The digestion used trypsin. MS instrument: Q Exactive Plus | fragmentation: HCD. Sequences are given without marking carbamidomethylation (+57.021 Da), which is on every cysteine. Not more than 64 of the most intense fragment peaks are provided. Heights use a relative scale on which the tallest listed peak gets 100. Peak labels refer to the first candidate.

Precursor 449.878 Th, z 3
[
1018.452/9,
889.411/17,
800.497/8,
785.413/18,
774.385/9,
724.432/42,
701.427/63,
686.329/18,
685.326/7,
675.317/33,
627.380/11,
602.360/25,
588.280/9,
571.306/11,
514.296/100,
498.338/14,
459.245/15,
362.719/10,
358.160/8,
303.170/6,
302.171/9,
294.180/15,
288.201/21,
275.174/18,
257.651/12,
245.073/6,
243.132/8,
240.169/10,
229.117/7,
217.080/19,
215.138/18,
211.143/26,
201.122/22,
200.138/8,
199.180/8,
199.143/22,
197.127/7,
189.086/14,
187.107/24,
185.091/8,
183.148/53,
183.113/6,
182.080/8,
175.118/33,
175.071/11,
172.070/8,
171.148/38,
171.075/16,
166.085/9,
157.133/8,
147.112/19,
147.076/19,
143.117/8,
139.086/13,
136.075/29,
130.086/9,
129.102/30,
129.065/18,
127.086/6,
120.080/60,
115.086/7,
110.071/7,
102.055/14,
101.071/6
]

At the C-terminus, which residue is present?
It is arginine (R).

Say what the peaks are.
y1: 175.118
y3: 459.245
y4: 588.280
y5: 675.317
y6: 774.385
y7: 889.411
y8: 1018.452
b2: 217.080
a2: 189.086
a3: 302.171
internal-DIE: 358.160
immonium E: 102.055
immonium H: 110.071
immonium F: 120.080

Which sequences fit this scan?
TDIEDVSEFHR
Assignment confidence: firm

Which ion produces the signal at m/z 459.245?
mz=459.245; ion=y3; description=the last 3 residues (FHR), charge 1+